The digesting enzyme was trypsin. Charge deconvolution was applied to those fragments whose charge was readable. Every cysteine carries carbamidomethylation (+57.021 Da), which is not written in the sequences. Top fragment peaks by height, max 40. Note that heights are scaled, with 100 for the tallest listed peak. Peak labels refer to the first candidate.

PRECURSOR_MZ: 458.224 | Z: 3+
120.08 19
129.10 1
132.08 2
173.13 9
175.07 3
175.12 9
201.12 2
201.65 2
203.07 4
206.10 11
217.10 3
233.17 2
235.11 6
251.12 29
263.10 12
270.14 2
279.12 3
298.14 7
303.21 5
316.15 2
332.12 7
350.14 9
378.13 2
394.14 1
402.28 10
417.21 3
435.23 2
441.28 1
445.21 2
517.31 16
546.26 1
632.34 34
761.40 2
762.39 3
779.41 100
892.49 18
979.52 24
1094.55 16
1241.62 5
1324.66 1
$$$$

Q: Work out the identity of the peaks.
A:
y1+ +R: 175.12
y2+ +K: 303.21
y3+ +V: 402.28
y3++: 201.65
y4+ +D: 517.31
y5+ +D: 632.34
y6+ +F: 779.41
y7+ +I: 892.49
y8+ +S: 979.52
y9+ +D: 1094.55
y10+ +F: 1241.62
b2+ +MF: 279.12
b3+ +D: 394.14
y6-H2O+: 761.40
y6-NH3+: 762.39
a2+: 251.12
internal SI-CO: 173.13
internal DS-CO: 175.07
internal SI: 201.12
internal DS: 203.07
internal FD-CO: 235.11
internal FD: 263.10
internal DSI-H2O: 298.14
internal DSI: 316.15
internal FDS-H2O: 332.12
internal FDS: 350.14
internal FDD: 378.13
immonium F: 120.08

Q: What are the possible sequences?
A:
1. MFDSIFDDVKR (confidence 0.99)

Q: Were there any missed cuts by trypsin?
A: The chain stayed uncut after K10, which makes 1.

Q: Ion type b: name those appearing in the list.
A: b2 and b3.

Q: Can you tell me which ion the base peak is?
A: The ion y6+ gives the peak at m/z 779.41; it corresponds to the last 6 residues (FDDVKR), charge 1+.